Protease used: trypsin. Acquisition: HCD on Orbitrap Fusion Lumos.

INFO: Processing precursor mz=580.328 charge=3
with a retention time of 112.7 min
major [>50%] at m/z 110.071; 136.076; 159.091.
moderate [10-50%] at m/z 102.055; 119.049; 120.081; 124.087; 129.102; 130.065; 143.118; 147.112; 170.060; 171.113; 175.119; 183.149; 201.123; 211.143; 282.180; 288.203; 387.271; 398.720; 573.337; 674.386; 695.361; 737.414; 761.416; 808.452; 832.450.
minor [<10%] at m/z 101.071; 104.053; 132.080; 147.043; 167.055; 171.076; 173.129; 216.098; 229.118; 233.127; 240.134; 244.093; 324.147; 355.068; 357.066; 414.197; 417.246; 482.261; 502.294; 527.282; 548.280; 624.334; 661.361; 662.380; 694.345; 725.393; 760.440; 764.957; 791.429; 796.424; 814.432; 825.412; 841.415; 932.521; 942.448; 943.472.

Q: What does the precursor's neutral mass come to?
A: Take the m/z, subtract 1.00728, multiply what remains by 3, and you get 1737.962 Da.

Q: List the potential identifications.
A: LGNELPLAVASTADLVR [98%]

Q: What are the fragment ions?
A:
175.119 → y1
387.271 → y3
502.294 → y4
573.337 → y5
674.386 → y6
761.416 → y7
832.450 → y8
171.113 → b2
414.197 → b4
527.282 → b5
624.334 → b6
737.414 → b7
808.452 → b8
814.432 → y8-18
791.429 → b8-17
143.118 → a2
282.180 → int(PLA)
102.055 → E immonium

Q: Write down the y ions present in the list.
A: y1, y3, y4, y5, y6, y7 and y8.